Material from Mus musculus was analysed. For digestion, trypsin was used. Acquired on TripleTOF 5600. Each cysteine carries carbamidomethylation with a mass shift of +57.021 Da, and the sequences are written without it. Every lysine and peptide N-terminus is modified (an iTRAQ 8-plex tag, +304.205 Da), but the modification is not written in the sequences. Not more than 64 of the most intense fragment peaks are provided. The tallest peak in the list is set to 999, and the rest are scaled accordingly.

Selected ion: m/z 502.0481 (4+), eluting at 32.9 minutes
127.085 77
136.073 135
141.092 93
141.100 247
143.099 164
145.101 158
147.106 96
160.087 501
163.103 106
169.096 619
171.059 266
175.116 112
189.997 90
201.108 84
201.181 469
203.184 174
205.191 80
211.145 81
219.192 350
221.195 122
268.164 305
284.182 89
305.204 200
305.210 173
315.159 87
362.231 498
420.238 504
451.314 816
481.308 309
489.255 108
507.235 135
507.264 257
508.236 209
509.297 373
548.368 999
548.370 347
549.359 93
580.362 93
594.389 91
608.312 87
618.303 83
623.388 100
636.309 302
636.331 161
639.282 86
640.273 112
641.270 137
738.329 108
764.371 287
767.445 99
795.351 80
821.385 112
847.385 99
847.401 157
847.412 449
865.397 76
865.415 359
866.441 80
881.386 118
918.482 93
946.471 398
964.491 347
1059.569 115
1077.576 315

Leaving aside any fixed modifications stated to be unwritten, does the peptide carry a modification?
Modifications to report: none.

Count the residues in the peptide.
13 residues long.

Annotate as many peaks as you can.
m/z 451.314: y1
m/z 548.370: y2
m/z 420.238: b1
m/z 507.264: b2
m/z 636.309: b3
m/z 764.371: b4
m/z 865.415: b5
m/z 964.491: b6
m/z 1077.576: b7
m/z 489.255: b2-18
m/z 618.303: b3-18
m/z 847.412: b5-18
m/z 946.471: b6-18
m/z 1059.569: b7-18
m/z 608.312: a3
m/z 268.164: int. PAV
m/z 305.210: intact tag

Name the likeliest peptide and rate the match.
DSEQTVIPAVIPK
Reliability: confident
Also possible: -